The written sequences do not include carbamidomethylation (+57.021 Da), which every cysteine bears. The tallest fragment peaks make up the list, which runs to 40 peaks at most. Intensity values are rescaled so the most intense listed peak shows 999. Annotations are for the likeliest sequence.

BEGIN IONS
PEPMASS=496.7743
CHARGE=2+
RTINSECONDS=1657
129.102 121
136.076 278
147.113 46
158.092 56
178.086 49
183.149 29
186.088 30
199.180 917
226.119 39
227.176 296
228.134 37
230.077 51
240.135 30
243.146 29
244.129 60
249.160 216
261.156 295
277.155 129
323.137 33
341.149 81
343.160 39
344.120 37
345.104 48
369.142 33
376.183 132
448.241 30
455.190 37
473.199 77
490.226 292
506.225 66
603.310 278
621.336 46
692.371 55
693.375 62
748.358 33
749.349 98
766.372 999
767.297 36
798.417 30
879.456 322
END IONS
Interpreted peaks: y1-H2O (129.102), immonium Y (136.076), y1 (147.113), a2 (199.180), b2 (227.176), internal LN (228.134), internal ND (230.077), y2-H2O (243.146), y2-NH3 (244.129), internal LY-CO (249.160), y2 (261.156), internal LY (277.155), internal LND (343.160), internal NDN (344.120), y3 (376.183), y4-NH3 (473.199), y4 (490.226), internal YLND (506.225), y5 (603.310), y6-H2O (748.358), y6-NH3 (749.349), y6 (766.372), y7 (879.456)
Leading candidate: ILYLNDNK 0.99
Molecular formula: C45H73N11O14 | Calculated monoisotopic mass: 991.5338 Da | Error: +0.2 ppm | Share of listed intensity explained: 87% | From protein: Two component regulator three Y domain protein (Fjoh_0602, A5FMD2)

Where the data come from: Source organism: Flavobacterium johnsoniae UW101. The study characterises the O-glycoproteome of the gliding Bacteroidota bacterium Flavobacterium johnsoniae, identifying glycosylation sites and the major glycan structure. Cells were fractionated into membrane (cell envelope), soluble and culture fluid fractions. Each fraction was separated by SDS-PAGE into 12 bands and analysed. The sample: strain: UW101; extract: SDS-PAGE gel bands, trypsin digest. Protease: trypsin. Instrument | Orbitrap Fusion Lumos.